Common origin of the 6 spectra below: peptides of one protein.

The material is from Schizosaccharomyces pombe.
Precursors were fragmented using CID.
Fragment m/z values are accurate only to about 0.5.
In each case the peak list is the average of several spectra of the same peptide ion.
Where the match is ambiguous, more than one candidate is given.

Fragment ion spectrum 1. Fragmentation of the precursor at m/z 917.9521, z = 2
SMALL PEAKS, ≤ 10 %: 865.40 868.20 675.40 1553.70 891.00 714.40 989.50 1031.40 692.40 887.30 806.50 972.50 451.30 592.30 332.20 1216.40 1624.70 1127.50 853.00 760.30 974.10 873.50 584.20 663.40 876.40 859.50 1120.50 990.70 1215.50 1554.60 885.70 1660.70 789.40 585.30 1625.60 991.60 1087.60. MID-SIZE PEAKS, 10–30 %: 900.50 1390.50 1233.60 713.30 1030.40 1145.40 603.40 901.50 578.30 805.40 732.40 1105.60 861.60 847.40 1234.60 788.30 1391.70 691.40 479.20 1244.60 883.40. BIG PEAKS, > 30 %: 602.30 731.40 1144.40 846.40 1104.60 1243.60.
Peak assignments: y5 = 602.30; y6 = 731.40; y7 = 846.40; y9 = 1030.40; y10 = 1144.40; y11 = 1243.60; y13 = 1553.70; y14 = 1624.70; y15^2+ = 861.60; b5 = 592.30; b6 = 691.40; b7 = 805.40; b9 = 989.50; b10 = 1104.60; b11 = 1233.60; b15 = 1660.70; y5-H2O = 584.20; y6-H2O = 713.30; y10-NH3 = 1127.50; b7-NH3 = 788.30; b8-H2O = 900.50; b9-NH3 = 972.50; b10-NH3 = 1087.60; b11-H2O = 1215.50; a6 = 663.40; y5 isotope = 603.40; y6-H2O isotope = 714.40; y6 isotope = 732.40; b7-NH3 isotope = 789.40; b7 isotope = 806.50; y7 isotope = 847.40; y9 isotope = 1031.40; b10 isotope = 1105.60; y10 isotope = 1145.40; b11 isotope = 1234.60; y11 isotope = 1244.60; y13 isotope = 1554.60; y14 isotope = 1625.60
Sequences that fit:
#1 IPAYFVNLADEPSQDR, 99%

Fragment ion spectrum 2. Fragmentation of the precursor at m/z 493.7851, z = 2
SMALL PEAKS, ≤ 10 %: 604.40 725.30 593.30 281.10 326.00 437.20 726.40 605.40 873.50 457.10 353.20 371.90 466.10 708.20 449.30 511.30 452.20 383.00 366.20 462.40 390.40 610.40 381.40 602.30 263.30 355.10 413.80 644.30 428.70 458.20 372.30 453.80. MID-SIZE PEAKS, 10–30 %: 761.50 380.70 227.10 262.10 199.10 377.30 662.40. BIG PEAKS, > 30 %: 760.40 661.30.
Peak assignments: y2 = 262.10; y3 = 377.30; y5 = 604.40; y6 = 661.30; y7 = 760.40; y7^2+ = 380.70; y8 = 873.50; y8^2+ = 437.20; b2 = 227.10; b3 = 326.00; b7 = 725.30; y7-H2O^2+ = 371.90; b6-NH3 = 593.30; a2 = 199.10; y5 isotope = 605.40; y6 isotope = 662.40; b7 isotope = 726.40; y7 isotope = 761.50
Sequences that fit:
#1 LLVGNLDSR, 99%

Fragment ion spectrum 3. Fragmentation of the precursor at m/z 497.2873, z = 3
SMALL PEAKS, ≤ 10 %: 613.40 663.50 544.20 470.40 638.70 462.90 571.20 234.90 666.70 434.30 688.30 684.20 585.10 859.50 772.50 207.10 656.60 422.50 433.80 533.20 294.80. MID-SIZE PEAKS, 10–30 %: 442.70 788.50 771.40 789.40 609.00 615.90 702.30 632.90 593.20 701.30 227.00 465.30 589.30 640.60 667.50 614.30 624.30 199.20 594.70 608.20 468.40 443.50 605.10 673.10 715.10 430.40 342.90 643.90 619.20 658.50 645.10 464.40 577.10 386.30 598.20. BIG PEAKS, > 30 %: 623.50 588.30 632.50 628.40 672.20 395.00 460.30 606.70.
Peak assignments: y4 = 460.30; y5 = 588.30; y5^2+ = 294.80; y6 = 701.30; y7 = 788.50; y8 = 859.50; y8^2+ = 430.40; y12^2+ = 632.50; b2 = 227.00; b5 = 544.20; b7 = 702.30; b12^2+ = 615.90; b13^2+ = 672.20; y12-H2O^2+ = 623.50; b12-H2O^2+ = 606.70; y7^2+ or b8^2+ = 395.00; y5 isotope = 589.30
Sequences that fit:
#1 LITSESASIQSLIK, 99%

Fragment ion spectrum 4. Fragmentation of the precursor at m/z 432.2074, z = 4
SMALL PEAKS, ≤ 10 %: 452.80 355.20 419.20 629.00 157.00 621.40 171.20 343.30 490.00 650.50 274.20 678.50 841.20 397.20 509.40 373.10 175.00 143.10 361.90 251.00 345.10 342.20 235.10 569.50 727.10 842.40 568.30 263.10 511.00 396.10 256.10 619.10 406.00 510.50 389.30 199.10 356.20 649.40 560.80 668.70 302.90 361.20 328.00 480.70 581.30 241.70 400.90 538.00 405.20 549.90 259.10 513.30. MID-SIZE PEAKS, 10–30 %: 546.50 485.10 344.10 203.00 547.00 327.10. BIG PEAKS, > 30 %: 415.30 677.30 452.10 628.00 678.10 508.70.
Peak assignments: y7 = 841.20; y8^3+ = 327.10; y9^2+ = 546.50; y10^2+ = 628.00; y10^3+ = 419.20; y11^2+ = 677.30; y11^3+ = 452.10; y12^3+ = 485.10; y13^3+ = 508.70; y14^3+ = 547.00; b2 = 203.00; b4 = 373.10; b4-H2O = 355.20; a2 = 175.00; b4-H2O isotope = 356.20
Sequences that fit:
#1 SDAVVYIHPDEEHSK, 99%

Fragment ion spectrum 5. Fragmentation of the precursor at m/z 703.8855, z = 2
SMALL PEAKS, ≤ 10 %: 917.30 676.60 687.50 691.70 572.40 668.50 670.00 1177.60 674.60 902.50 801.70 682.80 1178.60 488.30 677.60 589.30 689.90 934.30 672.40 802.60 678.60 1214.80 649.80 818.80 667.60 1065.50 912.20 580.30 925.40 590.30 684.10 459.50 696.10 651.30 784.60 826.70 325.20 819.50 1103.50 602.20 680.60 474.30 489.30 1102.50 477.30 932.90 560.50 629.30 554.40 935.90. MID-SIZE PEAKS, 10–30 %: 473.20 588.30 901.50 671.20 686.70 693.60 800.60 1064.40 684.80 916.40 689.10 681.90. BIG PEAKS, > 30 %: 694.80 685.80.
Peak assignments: y4 = 473.20; y5 = 588.30; y7 = 800.60; y8 = 901.50; y9 = 1064.40; y10 = 1177.60; b7 = 819.50; b3-H2O = 325.20; b4-H2O = 488.30; b8-H2O = 916.40; b10-NH3 = 1102.50; precursor-H2O^2+ = 694.80; y4 isotope = 474.30; y7 isotope = 801.70; y8 isotope = 902.50; y9 isotope = 1065.50; y10 isotope = 1178.60
Sequences that fit:
#1 QTLYTVLDNALR, 99%

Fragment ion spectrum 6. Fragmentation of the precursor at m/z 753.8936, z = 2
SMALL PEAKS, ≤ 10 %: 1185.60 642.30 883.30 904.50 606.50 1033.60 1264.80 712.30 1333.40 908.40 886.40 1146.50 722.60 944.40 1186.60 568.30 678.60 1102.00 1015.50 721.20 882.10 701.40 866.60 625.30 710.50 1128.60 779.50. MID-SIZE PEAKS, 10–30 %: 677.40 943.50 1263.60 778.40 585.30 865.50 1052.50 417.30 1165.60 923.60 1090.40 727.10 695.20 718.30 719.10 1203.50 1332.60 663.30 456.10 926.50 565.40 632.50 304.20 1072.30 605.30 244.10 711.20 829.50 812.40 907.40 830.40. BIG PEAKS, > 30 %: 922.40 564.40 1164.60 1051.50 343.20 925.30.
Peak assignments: y2 = 304.20; y3 = 417.30; y4 = 564.40; y5 = 677.40; y6 = 778.40; y7 = 865.50; y8 = 922.40; y9 = 1051.50; y10 = 1164.60; y11 = 1263.60; y11^2+ = 632.50; b2 = 244.10; b3 = 343.20; b4 = 456.10; b5 = 585.30; b6 = 642.30; b9 = 943.50; b10 = 1090.40; b11 = 1203.50; b12 = 1332.60; y8-H2O = 904.50; y10-H2O = 1146.50; b5-NH3 = 568.30; b6-NH3 = 625.30; b7-H2O = 711.20; b8-H2O = 812.40; b9-H2O = 925.30; b11-H2O = 1185.60; a7 = 701.40; y4 isotope = 565.40; y5 isotope = 678.60; y6 isotope = 779.50; y7 isotope = 866.60; y8 isotope = 923.60; b9 isotope = 944.40; y9 isotope = 1052.50; y10 isotope = 1165.60; b12 isotope = 1333.40
Sequences that fit:
#1 NEVLEGSTIFLER, 99%

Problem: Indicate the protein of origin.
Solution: Valine--tRNA ligase (vas2, O75005).

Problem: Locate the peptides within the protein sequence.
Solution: IPAYFVNLADEPSQDR (525-540), LLVGNLDSR (679-687), QTLYTVLDNALR (837-848), SDAVVYIHPDEEHSK (918-932), LITSESASIQSLIK (933-946), NEVLEGSTIFLER (966-978).

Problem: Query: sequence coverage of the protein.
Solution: Coverage 8% (79/980 residues).